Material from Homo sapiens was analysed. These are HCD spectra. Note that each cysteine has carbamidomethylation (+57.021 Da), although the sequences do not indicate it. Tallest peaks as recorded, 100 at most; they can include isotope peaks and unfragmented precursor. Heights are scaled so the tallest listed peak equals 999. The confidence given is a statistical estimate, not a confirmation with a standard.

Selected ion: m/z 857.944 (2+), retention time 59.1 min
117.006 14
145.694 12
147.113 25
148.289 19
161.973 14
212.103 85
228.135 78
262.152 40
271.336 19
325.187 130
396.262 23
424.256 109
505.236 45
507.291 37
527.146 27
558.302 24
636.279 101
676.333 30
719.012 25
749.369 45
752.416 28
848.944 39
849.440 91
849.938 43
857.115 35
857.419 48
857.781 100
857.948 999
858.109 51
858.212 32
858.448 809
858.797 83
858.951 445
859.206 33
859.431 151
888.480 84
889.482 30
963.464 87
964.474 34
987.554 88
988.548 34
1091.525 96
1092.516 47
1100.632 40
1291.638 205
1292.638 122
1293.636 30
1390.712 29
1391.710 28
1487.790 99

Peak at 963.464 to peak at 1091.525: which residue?
The gap comes to 128.061. The residue that fits is glutamine (Q), residue mass 128.059.

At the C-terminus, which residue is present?
R, that is, arginine.

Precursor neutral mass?
A neutral mass of 1713.873 Da follows from (m/z − 1.00728) × 2.

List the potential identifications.
#1 PNIVSLQDVLMQDSR [99%]

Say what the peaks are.
212.103	b2
228.135	NI internal
262.152	y2
325.187	b3
396.262	a4
424.256	b4
505.236	y4
636.279	y5
749.369	y6
848.944	precursor-H2O++
849.440	precursor-NH3++
849.938	precursor-NH3++ M+1
857.948	precursor++
858.448	precursor++ M+1
858.951	precursor++ M+2
963.464	y8
964.474	y8 M+1
1091.525	y9
1291.638	y11
1292.638	y11 M+1
1293.636	y11 M+2
1390.712	y12
1391.710	y12 M+1